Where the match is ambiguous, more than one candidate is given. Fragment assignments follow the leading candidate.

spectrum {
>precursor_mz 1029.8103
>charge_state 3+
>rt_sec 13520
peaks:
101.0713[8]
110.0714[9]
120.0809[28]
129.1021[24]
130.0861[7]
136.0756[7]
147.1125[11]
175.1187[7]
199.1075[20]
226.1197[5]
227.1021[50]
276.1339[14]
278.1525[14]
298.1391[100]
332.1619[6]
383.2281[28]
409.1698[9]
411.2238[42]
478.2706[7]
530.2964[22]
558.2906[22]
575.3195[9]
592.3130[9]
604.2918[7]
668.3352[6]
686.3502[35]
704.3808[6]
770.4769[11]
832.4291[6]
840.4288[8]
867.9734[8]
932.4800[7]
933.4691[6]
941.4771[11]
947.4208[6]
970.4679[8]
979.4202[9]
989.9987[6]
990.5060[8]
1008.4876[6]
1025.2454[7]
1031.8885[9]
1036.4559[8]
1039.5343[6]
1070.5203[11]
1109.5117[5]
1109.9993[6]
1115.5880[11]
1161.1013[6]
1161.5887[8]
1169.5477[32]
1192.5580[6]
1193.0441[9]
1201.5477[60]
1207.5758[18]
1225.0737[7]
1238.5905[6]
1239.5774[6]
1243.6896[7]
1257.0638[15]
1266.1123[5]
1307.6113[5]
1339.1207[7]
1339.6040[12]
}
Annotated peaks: 147.1125 is y1; 278.1525 is y2; 478.2706 is y4; 592.3130 is y5; 840.4288 is y7; 941.4771 is y8; 1070.5203 is y9; 1207.5758 is y10; 604.2918 is y10(2+); 979.4202 is y17(2+); 1109.5117 is y19(2+); 1201.5477 is y21(2+); 1339.1207 is y23(2+); 227.1021 is b2; 298.1391 is b3; 411.2238 is b4; 558.2906 is b5; 686.3502 is b6; 129.1021 is y1-H2O; 130.0861 is y1-NH3; 947.4208 is y17-CH4SO(2+); 1169.5477 is y21-CH4SO(2+); 1193.0441 is y21-NH3(2+); 1257.0638 is y22-NH3(2+); 668.3352 is b6-H2O; 199.1075 is a2; 383.2281 is a4; 530.2964 is a5; 226.1197 is internal QP; 276.1339 is internal FQ; 332.1619 is internal PSF; 101.0713 is imm(Q); 110.0714 is imm(H); 120.0809 is imm(F)
Best candidate: PEALFQPSFLGM(+15.99)ESC(+57.02)GIHETTFNSIMK, probability 0.99
Modified residues: oxidation on M12 and carbamidomethylation on C15; Theoretical neutral mass: 3086.4188 Da; Error: -3.1 ppm; Intensity explained: 75%; Order not shown by the fragments: P1-E2, P7-S8, F9-L10, G11-I17, T21-F22, S24-I25

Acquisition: Material from Homo sapiens was analysed. Sample conditions: material: cell line; strain: OVCA433. Fragmentation technique: HCD.